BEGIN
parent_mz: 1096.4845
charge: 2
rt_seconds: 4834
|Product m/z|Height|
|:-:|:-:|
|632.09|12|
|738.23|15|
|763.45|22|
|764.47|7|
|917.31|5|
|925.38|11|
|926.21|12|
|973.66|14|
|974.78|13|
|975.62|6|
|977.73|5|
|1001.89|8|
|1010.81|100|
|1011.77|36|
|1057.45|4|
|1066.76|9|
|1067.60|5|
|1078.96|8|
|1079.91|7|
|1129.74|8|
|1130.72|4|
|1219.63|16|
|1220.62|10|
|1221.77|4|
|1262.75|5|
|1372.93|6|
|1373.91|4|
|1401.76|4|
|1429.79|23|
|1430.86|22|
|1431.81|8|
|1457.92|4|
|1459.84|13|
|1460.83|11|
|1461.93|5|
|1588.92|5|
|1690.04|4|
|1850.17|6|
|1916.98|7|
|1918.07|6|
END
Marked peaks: y6+ at 763.45; y6+ isotope at 764.47; y15++ at 925.38; y8+ at 973.66; y17++ at 1010.81; y9+ at 1129.74; y9+ isotope at 1130.72; b11+ at 1219.63; b11+ isotope at 1220.62; y11+ at 1372.93; y11+ isotope at 1373.91; a13+ at 1401.76; b13+ at 1429.79; b13+ isotope at 1430.86; y12+ at 1459.84; y12+ isotope at 1460.83; y13+ at 1588.92; y14+ at 1690.04; b17+ at 1916.98; b17+ isotope at 1918.07
First choice: GDAVC[+57.0215]TESGWRPLPSC[+71.0371]EEK
Confidence: speculative
Next best: nothing close

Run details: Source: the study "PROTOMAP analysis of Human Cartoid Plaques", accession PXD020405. Origin (species): Homo sapiens. The sample: material: carotid atherosclerotic plaque tissue; clinical group: carotid atherosclerosis; method: SDS-PAGE in-gel tryptic digest, label-free LC-MS/MS; fraction: gel band 2. The protein sample was treated with trypsin for digestion. The fragmentation method was CID. Expect fragment mass errors of up to 0.5 m/z.